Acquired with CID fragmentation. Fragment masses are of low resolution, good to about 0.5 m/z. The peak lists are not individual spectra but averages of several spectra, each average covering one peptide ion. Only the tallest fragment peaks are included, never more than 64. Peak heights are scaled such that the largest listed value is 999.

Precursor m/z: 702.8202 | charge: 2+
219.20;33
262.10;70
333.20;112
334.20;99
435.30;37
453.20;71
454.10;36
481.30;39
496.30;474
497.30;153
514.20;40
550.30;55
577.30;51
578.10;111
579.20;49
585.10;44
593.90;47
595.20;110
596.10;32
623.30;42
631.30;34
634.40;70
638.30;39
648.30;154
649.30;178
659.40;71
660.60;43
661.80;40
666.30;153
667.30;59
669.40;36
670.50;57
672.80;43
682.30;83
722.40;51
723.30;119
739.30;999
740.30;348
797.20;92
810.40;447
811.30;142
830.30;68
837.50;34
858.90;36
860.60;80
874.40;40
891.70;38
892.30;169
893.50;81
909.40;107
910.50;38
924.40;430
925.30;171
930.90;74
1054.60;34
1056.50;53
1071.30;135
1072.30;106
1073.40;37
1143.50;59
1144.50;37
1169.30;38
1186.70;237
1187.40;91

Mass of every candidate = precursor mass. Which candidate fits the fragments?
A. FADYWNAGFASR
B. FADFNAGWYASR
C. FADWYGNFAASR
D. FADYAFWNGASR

Select B (FADFNAGWYASR).

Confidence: confident, 99%
What each peak is: b2 = 219.20, y2 = 262.10, y3 = 333.20, a4 = 453.20, b4 = 481.30, y4 = 496.30, y4 13C = 497.30, b5-H2O = 577.30, b5-NH3 = 578.10, b5-NH3 13C = 579.20, y10++ = 593.90, b5 = 595.20, b5 13C = 596.10, a6 = 638.30, b6-H2O = 648.30, b6-NH3 = 649.30, b6 = 666.30, b6 13C = 667.30, y5 = 682.30, y6-NH3 = 722.40, b7 = 723.30, y6 = 739.30, y6 13C = 740.30, y7 = 810.40, y7 13C = 811.30, b8-NH3 = 892.30, b8 = 909.40, b8 13C = 910.50, y8 = 924.40, y8 13C = 925.30, b10 = 1143.50, b10 13C = 1144.50, y10 = 1186.70